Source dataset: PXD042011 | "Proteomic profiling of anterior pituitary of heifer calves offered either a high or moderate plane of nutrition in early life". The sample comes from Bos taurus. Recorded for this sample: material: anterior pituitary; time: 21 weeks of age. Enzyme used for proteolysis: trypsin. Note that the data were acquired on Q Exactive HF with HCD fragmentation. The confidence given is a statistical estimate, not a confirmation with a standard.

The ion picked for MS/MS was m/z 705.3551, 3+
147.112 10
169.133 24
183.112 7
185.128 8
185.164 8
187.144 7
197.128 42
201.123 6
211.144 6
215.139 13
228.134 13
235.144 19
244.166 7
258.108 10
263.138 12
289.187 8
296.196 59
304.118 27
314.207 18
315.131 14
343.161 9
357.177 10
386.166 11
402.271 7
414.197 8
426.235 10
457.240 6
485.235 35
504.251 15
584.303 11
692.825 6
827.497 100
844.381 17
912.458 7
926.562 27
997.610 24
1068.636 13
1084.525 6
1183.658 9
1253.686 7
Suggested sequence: ITVIPVYEDGDGTHLTGNGR [90%]
Modifications: none
Formula: C91H144N26O32
Calculated monoisotopic mass: 2113.0440 Da
Error: -0.2 ppm
Share of listed intensity explained: 28%
Backbone bonds with an ion: 6 of 19
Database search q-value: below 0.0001
Taxon: Bos taurus
Precursor neutral mass: 2113.043 Da
Fragment matches: b3-H2O+ (296.196) | b2-H2O+ (197.128) | b3+ (314.207) | y16++ (844.381) | y5+ (504.251) | b2+ (215.139) | a2+ (187.144) | y9+ (912.458) | y11+ (1084.525)
Probably mixed in: GAVDAAVPTNIIAAK [z=2] - y1+ (147.112) | b3+ (228.134) | y3+ (289.187) | b4+ (343.161) | y4+ (402.271) | b5+ (414.197) | b6+ (485.235) | b7+ (584.303) | y8+ (827.497) | y9+ (926.562) | y11+ (1068.636) | y12+ (1183.658)